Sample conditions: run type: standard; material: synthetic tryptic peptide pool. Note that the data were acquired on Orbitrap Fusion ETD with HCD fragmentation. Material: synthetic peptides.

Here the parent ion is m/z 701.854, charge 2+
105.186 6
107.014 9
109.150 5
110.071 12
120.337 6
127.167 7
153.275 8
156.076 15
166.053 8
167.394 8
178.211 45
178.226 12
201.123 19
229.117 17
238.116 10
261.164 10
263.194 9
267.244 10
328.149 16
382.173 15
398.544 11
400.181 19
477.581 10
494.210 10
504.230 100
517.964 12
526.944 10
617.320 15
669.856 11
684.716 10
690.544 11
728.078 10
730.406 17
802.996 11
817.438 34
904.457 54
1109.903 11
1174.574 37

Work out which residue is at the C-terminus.
Histidine (H).

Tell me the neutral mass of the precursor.
1401.693 Da, found by subtracting 1.00728 from the m/z and multiplying the difference by 2.

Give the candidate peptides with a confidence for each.
VEGGGVSSLLPNHH (confidence 0.99)

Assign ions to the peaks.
[(156.08, "y1"), (504.23, "y4"), (617.32, "y5"), (730.41, "y6"), (817.44, "y7"), (904.46, "y8"), (1174.57, "y12"), (229.12, "b2"), (400.18, "b5"), (382.17, "b5-H2O"), (201.12, "a2"), (110.07, "immonium H")]

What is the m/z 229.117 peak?
The peak at m/z 229.117 comes from b2, that is, the first 2 residues (VE), charge 1+.